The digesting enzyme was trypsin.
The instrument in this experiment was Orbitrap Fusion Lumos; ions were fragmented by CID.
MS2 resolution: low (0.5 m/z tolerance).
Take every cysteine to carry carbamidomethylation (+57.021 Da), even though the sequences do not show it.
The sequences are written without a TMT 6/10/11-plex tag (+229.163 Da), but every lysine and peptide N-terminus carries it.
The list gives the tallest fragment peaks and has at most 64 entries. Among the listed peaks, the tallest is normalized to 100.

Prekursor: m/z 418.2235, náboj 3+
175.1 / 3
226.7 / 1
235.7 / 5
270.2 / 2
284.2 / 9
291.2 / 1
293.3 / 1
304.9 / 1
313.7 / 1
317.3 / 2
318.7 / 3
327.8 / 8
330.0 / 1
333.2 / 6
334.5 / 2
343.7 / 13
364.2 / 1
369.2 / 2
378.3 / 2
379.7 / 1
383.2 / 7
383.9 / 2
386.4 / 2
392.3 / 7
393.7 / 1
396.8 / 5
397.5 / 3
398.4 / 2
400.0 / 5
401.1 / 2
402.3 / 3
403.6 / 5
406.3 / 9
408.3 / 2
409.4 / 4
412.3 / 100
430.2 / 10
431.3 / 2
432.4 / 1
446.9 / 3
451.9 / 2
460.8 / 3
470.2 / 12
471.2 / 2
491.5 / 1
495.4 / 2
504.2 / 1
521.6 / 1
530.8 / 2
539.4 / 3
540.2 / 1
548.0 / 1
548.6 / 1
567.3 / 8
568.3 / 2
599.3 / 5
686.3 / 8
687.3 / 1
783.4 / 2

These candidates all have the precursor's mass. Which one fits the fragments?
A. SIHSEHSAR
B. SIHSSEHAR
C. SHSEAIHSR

A.

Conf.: 0.99
Identified fragments: y6(2+) 343.7; y4 470.2; b2 430.2; b3(2+) 284.2; b4(2+) 327.8; b3 567.3; y6 686.3; b5(2+) 392.3; y3 333.2; y4(2+) 235.7; y5 599.3; b6(2+) 460.8; a3 539.4; a2 402.3; b4-H2O(2+) 318.7; y1 175.1; b5 783.4; b8-H2O(2+) 530.8; y4 isotope 471.2; b3 isotope 568.3; b2 isotope 431.3; y6 isotope 687.3